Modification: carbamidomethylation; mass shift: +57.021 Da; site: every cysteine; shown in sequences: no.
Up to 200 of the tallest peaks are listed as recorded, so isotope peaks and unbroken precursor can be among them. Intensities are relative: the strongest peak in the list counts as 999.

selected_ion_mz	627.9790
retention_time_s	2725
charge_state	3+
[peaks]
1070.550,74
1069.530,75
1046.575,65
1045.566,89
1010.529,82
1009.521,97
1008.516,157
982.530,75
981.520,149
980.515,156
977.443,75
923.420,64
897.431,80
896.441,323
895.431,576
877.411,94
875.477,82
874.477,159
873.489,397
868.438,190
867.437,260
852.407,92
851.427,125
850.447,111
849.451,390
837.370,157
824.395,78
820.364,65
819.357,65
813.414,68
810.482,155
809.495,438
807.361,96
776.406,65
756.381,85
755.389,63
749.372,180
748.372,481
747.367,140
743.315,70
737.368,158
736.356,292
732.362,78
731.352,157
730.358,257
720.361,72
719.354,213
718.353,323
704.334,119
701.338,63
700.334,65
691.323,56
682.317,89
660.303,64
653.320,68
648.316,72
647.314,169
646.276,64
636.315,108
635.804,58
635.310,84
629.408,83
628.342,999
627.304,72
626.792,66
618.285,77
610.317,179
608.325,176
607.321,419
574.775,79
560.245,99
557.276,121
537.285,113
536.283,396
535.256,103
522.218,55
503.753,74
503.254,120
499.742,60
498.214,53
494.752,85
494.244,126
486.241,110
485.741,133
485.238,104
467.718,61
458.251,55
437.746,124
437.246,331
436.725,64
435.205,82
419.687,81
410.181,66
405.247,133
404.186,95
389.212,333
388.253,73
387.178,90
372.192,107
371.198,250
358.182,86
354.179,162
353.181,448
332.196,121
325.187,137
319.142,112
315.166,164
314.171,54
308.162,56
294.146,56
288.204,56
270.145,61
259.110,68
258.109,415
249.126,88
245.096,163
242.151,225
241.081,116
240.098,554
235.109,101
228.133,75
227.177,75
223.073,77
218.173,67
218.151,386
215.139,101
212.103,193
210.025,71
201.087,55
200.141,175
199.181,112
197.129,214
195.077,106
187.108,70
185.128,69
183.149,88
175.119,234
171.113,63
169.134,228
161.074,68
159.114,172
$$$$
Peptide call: no confident match
Observed mass: 1880.915 Da

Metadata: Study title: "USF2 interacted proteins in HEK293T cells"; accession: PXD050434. The sample was obtained from Homo sapiens. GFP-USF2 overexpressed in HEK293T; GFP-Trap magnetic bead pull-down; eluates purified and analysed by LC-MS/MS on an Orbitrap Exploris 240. Digestion: trypsin. Fragmentation was carried out by HCD, with Orbitrap Exploris 240 as the instrument.